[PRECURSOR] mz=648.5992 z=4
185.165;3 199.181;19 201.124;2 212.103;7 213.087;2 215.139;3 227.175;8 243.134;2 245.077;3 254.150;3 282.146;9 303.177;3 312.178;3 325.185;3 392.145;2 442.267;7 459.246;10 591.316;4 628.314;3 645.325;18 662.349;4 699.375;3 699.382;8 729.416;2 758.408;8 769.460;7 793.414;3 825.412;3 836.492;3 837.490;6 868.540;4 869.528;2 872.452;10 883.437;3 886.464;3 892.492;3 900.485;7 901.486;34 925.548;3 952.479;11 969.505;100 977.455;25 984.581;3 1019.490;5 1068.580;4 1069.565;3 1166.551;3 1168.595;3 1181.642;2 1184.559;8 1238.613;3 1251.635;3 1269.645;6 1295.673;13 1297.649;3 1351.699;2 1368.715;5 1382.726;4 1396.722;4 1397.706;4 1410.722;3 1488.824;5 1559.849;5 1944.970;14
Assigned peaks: y2 (312.178); y3 (459.246); y4 (645.325); y5 (758.408); y6 (872.452); y7 (969.505); y8 (1068.580); b2 (227.175); b11 (1297.649); b12 (1410.722); y7-NH3 (952.479); y14-H2O²⁺ (886.464); a2 (199.181); a11 (1269.645); a12 (1382.726); int PN (212.103); int LE-CO (215.139); int LE (243.134); int ED (245.077); int PNI (325.185); int EDF (392.145)
Best match: ILEDFIAHDKDILVPNIWFHR
Assignment confidence: 0.99
Monoisotopic mass: 2590.3696 Da; Bonds covered: 10 of 20; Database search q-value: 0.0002; From protein: ANP1 protein (SMACR_05540, A0A8S8ZTX1); Neutral mass: 2590.368 Da; Order taken from the database: E3-D11, H20-R21

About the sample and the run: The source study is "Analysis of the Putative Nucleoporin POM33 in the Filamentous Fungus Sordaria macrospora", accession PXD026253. Sample organism: Sordaria macrospora. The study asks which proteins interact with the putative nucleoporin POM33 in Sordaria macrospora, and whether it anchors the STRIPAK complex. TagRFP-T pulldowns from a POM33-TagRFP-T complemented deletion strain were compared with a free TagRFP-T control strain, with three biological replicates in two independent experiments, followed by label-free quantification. Recorded for this sample: material: mycelium; medium: biomalt maize medium (BMM), liquid; time: 3 days growth; extract: anti-TagRFP-T pulldown, in-gel tryptic digest. Protein cleavage by trypsin. The instrument used was Q Exactive HF. Processing: isotope clusters collapsed and converted to charge 1; other peaks left as measured.